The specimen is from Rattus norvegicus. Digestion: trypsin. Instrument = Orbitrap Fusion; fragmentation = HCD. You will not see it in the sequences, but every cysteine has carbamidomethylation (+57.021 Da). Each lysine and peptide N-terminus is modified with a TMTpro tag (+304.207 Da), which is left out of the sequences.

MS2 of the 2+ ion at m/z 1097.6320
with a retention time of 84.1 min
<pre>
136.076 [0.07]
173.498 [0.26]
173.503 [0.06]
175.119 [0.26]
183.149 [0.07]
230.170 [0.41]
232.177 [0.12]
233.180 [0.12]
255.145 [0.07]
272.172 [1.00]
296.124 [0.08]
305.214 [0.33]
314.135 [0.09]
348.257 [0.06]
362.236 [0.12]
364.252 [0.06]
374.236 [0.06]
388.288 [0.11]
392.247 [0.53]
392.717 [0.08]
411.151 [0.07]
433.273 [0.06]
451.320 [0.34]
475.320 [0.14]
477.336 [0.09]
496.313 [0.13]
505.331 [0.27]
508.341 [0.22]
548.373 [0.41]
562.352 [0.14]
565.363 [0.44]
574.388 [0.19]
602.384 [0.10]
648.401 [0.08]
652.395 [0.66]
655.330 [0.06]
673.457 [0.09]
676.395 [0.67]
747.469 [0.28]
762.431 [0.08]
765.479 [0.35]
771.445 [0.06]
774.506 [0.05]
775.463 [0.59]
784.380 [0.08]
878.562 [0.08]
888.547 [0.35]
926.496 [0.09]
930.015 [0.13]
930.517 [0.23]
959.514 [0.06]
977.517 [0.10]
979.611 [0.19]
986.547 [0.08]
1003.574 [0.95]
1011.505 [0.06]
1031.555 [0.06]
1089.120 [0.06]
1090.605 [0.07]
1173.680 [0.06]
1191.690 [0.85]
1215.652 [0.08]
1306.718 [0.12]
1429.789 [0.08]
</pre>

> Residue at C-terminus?
Lysine, K.

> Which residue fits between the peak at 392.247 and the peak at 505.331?
Taking the difference yields 113.084, in agreement with leucine or isoleucine (L/I), residue mass 113.084.

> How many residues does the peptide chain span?
16 residues in total.

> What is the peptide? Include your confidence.
SLGNVIDPDTIISGGK (99%)

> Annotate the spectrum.
296.124 (int. PDT-H2O) | 305.214 (whole tag) | 314.135 (int. PDT) | 364.252 (a1) | 392.247 (b1) | 451.320 (y1) | 477.336 (a2) | 505.331 (b2) | 508.341 (y2) | 562.352 (b3) | 565.363 (y3) | 648.401 (a4) | 652.395 (y4) | 676.395 (b4) | 747.469 (y5-H2O) | 765.479 (y5) | 775.463 (b5) | 878.562 (y6) | 888.547 (b6) | 979.611 (y7) | 986.547 (b7-NH3) | 1003.574 (b7) | 1089.120 (precursor-NH3(2+)) | 1173.680 (y9-H2O) | 1191.690 (y9) | 1215.652 (b9) | 1306.718 (y10) | 1429.789 (b11)

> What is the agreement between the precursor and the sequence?
The m/z calculates to 1097.6324, so the error is -0.3 ppm.

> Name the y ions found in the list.
y1, y2, y3, y4, y5, y6, y7, y9 and y10.

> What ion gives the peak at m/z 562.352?
m/z 562.352 corresponds to b3, i.e. the first 3 residues (SLG), charge 1+.